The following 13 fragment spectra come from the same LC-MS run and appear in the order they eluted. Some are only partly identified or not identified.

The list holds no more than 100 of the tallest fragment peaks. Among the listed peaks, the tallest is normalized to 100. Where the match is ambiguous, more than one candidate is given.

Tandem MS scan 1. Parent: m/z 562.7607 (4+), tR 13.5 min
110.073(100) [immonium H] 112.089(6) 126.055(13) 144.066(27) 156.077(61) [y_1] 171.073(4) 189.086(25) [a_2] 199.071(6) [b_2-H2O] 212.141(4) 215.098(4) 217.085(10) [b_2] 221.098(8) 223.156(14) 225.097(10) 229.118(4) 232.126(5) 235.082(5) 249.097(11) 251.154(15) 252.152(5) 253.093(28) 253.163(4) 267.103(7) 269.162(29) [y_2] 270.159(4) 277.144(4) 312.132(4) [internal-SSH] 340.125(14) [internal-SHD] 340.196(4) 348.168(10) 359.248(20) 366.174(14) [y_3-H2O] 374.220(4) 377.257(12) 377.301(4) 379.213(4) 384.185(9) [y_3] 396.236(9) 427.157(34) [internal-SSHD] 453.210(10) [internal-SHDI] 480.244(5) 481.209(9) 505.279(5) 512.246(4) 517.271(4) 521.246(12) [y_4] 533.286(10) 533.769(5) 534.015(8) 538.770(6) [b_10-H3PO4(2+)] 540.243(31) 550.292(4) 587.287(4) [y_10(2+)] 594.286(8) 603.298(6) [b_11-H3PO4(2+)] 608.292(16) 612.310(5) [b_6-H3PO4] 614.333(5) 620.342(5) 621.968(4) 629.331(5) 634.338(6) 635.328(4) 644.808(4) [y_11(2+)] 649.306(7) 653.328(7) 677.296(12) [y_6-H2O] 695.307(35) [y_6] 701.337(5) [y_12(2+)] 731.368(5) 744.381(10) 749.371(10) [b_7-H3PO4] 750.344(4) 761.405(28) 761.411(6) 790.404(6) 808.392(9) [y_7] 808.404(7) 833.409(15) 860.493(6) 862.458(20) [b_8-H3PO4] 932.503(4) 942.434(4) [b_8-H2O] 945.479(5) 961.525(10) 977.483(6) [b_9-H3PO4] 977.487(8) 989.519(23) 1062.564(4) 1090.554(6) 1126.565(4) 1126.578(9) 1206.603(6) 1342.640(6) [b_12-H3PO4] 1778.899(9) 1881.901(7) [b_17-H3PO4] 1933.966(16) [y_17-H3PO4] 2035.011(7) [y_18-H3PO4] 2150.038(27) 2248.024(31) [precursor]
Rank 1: DTGS(ph)IRHIDVEHLSSHDIH (moderate, 80%) or DT(ph)GSIRHIDVEHLSSHDIH (very low, 15%)
Same sequence; the site is what is uncertain.

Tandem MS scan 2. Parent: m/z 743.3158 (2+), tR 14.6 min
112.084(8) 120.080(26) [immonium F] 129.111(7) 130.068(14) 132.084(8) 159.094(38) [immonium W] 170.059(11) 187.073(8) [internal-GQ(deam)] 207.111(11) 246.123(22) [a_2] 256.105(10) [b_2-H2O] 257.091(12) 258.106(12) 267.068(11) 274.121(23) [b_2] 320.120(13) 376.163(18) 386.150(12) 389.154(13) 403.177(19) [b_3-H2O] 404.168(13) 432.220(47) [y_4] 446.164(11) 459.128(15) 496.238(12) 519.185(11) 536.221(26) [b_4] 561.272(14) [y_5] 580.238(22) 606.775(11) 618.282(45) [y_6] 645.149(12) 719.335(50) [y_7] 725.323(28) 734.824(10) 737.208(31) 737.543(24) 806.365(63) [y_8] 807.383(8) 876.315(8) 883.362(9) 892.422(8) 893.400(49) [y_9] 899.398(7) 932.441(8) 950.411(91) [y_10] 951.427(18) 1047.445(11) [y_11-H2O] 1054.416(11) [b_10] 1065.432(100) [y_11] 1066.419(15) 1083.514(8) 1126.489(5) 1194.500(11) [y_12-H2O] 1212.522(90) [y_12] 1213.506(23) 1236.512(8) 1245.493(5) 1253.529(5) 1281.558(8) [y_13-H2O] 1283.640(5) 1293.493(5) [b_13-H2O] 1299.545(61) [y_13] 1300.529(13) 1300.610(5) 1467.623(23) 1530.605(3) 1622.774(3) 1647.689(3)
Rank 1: WSFDGSSTGQ(deam)AEGR (very high, 98%)
Formula: C62H88N18O25; Matched intensity: 60%

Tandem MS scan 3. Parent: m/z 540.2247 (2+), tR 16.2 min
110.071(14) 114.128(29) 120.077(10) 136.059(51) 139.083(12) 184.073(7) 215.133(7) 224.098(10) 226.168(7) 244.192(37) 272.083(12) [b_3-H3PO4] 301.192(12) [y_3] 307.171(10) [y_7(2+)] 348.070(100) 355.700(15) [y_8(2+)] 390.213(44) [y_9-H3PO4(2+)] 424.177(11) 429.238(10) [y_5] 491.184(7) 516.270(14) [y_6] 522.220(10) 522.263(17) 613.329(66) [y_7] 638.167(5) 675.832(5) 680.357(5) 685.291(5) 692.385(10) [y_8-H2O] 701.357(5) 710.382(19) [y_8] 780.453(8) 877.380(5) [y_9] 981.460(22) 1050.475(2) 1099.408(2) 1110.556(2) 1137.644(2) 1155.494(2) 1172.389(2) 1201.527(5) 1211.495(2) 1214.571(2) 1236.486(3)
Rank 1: SDS(ph)PPSGAGPK (high, 95%)
Formula: C41H67N12O20P; Matched intensity: 35%; Cleavage: one end was not made by the enzyme

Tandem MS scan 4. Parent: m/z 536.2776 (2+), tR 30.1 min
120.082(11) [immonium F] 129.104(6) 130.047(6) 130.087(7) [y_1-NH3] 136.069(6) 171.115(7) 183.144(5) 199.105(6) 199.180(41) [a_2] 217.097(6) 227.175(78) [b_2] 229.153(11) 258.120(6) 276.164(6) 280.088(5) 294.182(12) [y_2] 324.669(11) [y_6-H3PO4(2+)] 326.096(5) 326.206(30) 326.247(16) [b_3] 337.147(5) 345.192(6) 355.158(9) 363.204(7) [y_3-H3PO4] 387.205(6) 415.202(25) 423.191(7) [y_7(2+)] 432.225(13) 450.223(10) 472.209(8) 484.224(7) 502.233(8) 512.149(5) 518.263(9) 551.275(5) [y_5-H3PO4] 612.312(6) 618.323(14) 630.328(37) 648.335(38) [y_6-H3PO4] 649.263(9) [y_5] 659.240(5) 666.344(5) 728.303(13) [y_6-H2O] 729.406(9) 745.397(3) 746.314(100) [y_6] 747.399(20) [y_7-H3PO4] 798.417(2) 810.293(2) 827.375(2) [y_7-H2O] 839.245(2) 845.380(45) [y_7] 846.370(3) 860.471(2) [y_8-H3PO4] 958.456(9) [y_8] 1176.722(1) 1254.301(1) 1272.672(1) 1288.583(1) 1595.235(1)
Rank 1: ILVPTSS(ph)FK (high, 85%) or ILVPTS(ph)SFK (very low, 10%)
Same sequence; the site is what is uncertain.
Formula: C47H79N10O16P; Matched intensity: 59%

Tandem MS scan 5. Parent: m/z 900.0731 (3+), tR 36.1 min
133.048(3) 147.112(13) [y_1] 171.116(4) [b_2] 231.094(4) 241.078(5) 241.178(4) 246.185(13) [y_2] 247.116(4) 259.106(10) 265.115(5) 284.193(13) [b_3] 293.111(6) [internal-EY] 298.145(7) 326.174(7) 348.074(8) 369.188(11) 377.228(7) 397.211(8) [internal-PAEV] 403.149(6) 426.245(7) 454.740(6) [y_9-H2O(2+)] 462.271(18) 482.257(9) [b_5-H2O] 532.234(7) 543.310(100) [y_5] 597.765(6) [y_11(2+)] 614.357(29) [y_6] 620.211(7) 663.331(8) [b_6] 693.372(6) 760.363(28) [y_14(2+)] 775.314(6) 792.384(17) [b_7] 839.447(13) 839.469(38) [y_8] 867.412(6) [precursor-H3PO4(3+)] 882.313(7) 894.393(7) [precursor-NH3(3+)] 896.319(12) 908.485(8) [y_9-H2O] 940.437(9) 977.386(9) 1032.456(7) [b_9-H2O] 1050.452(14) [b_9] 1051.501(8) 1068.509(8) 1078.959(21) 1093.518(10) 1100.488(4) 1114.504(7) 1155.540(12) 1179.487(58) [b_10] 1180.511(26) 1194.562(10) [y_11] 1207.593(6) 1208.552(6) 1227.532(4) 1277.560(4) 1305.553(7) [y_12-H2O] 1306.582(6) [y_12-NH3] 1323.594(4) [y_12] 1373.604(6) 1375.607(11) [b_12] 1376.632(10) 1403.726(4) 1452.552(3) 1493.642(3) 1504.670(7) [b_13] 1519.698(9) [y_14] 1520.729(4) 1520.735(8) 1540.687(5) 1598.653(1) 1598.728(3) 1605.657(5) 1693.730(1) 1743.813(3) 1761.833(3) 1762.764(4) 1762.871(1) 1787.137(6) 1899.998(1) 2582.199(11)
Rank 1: AVISEYEEEEPVQ(deam)T(ph)SSPQAPAEVK (moderate, 75%) or AVISEYEEEEPVQTSS(ph)PQAPAEVK as its M+1 isotope (very low, 15%)

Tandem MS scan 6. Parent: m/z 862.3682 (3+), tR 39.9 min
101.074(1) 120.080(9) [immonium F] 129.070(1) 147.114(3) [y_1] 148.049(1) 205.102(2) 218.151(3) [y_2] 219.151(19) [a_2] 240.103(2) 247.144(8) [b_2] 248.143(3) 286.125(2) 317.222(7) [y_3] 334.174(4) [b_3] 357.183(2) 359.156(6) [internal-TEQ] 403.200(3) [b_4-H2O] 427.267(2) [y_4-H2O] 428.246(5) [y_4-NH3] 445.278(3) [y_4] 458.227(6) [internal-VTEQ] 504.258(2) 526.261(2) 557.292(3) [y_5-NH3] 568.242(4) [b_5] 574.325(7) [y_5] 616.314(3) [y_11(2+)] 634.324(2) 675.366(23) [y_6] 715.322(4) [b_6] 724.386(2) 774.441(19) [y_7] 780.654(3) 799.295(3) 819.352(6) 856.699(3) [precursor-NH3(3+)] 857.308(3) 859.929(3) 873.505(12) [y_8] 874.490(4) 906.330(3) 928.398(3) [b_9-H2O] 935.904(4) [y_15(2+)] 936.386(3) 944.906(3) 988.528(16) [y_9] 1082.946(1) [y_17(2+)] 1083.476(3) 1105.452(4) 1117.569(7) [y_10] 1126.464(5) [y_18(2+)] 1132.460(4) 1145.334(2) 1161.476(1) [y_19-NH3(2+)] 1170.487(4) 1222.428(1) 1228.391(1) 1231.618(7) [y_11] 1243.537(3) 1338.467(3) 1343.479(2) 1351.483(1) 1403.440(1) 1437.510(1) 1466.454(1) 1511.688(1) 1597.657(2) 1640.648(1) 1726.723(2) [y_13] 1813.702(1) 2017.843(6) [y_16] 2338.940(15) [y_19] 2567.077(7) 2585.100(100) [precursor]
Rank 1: VFSSM(ox)FGSSC(gsh)NEDVVTEQVAK (high, 90%)
Formula: C106H165N27O42S3; Matched intensity: 77%

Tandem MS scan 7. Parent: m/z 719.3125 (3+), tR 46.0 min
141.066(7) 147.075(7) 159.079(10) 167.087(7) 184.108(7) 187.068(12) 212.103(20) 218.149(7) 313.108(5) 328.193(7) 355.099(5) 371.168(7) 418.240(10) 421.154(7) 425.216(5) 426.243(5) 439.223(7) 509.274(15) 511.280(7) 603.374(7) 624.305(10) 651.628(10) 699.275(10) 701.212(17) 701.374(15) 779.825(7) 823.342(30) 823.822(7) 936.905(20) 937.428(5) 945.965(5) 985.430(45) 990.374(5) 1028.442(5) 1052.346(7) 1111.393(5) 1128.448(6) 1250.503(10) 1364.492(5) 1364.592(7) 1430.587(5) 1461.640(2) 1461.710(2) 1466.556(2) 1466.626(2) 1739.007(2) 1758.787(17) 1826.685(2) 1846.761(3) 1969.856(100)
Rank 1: not identified

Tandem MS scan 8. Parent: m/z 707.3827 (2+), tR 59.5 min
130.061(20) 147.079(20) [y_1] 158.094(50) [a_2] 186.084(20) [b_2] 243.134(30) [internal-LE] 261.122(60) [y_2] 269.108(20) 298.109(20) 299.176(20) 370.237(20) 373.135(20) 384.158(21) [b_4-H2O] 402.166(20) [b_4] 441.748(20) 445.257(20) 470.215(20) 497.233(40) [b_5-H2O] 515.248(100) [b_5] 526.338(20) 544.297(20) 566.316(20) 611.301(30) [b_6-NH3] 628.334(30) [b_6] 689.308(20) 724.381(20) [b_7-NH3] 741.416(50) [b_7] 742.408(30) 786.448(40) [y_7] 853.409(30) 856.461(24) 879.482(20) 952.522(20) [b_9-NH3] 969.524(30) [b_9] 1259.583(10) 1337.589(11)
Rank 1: NATDLILEVLANQ (very high, 99%)
Formula: C61H104N16O22; Matched intensity: 60%; Cleavage: one end was not made by the enzyme

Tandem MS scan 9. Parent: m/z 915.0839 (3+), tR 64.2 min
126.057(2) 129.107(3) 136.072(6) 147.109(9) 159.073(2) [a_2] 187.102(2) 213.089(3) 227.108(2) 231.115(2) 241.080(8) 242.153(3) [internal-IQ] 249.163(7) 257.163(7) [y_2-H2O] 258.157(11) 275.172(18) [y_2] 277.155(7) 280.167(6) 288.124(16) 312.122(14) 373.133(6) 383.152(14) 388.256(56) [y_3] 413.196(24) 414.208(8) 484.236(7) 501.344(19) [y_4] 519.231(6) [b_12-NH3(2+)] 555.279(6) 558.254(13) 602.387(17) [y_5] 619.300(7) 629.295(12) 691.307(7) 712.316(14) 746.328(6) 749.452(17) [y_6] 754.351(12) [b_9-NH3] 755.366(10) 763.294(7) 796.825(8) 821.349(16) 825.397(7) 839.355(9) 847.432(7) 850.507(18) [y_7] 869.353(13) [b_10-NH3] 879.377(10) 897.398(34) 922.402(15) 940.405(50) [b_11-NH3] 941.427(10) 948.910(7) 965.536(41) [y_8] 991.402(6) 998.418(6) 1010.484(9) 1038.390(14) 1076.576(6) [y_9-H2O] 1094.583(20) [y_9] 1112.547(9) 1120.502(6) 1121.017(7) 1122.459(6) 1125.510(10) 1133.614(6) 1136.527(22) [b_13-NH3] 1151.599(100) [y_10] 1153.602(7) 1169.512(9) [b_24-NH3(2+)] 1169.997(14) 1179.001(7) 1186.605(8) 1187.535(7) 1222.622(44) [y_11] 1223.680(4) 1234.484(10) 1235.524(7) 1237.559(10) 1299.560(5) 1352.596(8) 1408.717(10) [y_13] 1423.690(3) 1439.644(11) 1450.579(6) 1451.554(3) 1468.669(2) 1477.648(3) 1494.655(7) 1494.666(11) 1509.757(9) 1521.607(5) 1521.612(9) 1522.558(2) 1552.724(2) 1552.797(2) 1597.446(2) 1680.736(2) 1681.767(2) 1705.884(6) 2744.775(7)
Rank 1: ADAAAGKGEDAPVT(ph)DAAGEDTFTIIQK as its M+1 isotope (high, 90%)
Formula: C113H181N30O47P; Matched intensity: 44%

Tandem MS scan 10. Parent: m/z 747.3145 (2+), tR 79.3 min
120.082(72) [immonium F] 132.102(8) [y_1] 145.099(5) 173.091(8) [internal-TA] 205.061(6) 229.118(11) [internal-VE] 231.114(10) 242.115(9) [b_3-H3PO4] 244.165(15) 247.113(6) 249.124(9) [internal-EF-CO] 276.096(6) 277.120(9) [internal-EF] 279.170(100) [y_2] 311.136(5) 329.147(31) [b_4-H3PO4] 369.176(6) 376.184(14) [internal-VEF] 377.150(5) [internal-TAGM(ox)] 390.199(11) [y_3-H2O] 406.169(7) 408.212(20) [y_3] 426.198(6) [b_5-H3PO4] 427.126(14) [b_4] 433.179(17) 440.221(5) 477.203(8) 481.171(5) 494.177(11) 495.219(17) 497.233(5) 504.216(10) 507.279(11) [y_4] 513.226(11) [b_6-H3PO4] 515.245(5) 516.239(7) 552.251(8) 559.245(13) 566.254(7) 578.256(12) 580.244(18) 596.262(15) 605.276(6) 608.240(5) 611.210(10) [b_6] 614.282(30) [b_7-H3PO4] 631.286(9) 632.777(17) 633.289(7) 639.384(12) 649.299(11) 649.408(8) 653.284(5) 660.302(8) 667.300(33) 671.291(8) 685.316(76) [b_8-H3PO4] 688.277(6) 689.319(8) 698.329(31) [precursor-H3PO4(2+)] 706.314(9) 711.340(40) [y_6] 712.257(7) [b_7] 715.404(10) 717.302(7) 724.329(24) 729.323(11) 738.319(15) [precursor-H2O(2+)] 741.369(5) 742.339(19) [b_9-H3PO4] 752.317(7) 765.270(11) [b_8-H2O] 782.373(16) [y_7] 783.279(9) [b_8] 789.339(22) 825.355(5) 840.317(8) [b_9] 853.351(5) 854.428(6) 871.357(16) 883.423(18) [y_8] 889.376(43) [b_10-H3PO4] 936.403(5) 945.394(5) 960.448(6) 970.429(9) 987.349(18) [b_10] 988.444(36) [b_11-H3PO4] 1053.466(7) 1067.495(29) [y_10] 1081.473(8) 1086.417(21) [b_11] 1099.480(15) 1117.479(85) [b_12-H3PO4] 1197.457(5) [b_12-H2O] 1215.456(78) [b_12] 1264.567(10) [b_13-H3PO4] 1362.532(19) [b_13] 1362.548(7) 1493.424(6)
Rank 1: T(ph)ASSPSTAGM(ox)VEFL (low, 50%) or TASS(ph)PSTAGM(ox)VEFL (very low, 35%) or TAS(ph)SPSTAGM(ox)VEFL (very low, 10%)
Same sequence; the site is what is uncertain.

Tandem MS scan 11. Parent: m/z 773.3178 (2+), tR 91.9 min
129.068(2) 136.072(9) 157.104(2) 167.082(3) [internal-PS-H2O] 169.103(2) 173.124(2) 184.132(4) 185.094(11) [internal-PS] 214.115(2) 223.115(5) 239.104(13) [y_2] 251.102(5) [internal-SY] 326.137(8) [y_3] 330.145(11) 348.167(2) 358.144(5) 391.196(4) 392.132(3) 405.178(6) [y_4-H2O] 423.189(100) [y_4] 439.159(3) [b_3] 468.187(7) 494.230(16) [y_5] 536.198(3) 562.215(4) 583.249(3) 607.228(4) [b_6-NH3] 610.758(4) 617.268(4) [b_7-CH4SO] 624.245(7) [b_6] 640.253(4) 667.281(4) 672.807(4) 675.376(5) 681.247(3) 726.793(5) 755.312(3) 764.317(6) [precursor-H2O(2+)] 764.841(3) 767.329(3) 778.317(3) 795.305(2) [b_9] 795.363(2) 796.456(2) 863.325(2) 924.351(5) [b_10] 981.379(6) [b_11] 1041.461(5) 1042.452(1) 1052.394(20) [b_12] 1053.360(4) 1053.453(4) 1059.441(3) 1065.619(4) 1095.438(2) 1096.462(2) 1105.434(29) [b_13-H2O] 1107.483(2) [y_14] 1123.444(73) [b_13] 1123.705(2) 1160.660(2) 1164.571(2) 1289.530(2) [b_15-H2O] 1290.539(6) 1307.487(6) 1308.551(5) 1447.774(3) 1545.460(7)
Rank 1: M(ox)YQGGAGGGEGAAPSYG (very high, 99%)
Formula: C64H92N18O25S; Matched intensity: 65%; Cleavage: one end was not made by the enzyme

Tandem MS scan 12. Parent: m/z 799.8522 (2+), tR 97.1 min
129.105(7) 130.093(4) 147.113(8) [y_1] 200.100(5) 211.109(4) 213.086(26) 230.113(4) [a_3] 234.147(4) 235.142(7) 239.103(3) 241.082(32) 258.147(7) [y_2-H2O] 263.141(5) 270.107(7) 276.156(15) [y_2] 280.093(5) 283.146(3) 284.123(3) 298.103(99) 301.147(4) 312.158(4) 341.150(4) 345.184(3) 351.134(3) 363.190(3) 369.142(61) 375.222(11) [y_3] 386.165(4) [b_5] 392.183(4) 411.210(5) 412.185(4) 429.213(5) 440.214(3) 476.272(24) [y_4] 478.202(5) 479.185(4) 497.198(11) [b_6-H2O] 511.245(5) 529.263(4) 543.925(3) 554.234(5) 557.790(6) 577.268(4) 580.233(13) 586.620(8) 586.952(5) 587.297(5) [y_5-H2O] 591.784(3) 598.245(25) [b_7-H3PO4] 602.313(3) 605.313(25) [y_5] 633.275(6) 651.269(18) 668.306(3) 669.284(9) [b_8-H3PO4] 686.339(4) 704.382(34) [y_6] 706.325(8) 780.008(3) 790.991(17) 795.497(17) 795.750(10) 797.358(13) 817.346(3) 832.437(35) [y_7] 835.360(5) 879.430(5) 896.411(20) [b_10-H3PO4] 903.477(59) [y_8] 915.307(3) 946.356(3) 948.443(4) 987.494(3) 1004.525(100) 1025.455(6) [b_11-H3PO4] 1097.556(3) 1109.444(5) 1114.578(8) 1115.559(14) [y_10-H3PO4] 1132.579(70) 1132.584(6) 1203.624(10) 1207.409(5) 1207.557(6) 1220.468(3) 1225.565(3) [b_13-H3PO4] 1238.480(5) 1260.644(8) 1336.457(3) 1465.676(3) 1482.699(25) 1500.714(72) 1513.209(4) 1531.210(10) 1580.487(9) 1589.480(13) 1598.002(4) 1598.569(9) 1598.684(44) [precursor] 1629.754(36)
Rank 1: ADAGAQ(deam)T(ph)AQVETVEK (high, 90%)
Formula: C62H104N17O30P; Matched intensity: 28%

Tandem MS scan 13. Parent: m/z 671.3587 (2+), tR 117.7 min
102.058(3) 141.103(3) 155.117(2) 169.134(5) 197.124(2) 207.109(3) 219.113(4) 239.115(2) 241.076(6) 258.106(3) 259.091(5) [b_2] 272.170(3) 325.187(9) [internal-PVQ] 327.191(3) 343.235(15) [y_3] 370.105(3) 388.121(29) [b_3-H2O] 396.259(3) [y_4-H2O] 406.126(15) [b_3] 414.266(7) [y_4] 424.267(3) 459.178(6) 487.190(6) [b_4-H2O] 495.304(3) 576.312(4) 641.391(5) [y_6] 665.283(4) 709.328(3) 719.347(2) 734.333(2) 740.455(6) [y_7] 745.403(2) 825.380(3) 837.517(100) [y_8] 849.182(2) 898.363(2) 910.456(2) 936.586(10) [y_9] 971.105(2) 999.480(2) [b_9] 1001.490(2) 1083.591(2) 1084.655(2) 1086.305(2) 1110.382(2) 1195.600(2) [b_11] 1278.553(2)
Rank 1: EEM(ox)VPVQVAPVK (very high, 99%)
Formula: C59H100N14O19S; Matched intensity: 70%; Cleavage: one end was not made by the enzyme

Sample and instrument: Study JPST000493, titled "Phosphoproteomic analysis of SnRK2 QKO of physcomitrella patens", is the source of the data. Recorded for this sample: organism: Physcomitrella patens. Peptides were generated by digestion with trypsin. Instrument: TripleTOF 5600.